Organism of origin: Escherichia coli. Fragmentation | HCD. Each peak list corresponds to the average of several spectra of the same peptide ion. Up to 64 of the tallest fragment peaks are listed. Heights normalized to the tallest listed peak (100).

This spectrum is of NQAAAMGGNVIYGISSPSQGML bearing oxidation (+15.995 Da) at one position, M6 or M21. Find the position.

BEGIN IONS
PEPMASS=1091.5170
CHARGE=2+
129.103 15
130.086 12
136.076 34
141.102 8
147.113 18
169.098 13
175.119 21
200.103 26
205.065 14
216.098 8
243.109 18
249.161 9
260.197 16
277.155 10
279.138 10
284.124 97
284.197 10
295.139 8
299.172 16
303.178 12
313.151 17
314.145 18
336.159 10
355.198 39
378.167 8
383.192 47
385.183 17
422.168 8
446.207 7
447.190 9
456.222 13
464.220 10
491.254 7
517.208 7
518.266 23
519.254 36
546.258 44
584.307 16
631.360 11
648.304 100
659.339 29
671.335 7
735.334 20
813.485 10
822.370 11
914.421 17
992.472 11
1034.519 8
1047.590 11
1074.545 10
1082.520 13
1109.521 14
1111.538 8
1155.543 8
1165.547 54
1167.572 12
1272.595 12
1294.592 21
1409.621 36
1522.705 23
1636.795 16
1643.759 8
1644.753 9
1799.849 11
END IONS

Ion evidence (y(6)+ at 648.304, y(7)+ at 735.334 and b(10)+ at 914.421) fits M21, not M6. Site = M21; peptide = NQAAAMGGNVIYGISSPSQGM(ox)L.

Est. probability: 99%
What each peak is: 279.138 y(2)+, 336.159 y(3)+, 464.220 y(4)+, 648.304 y(6)+, 735.334 y(7)+, 822.370 y(8)+, 992.472 y(10)+, 1155.543 y(11)+, 243.109 b(2)+, 314.145 b(3)+, 385.183 b(4)+, 456.222 b(5)+, 914.421 b(10)+, 446.207 y(4)-H2O+, 447.190 y(4)-NH3+, 584.307 y(6)-CH4SO+, 671.335 y(7)-CH4SO+, 1082.520 parent-H2O++, 295.139 int. PSQ-H2O, 313.151 int. PSQ, 517.208 int. PSQGM(ox), 136.076 imm Y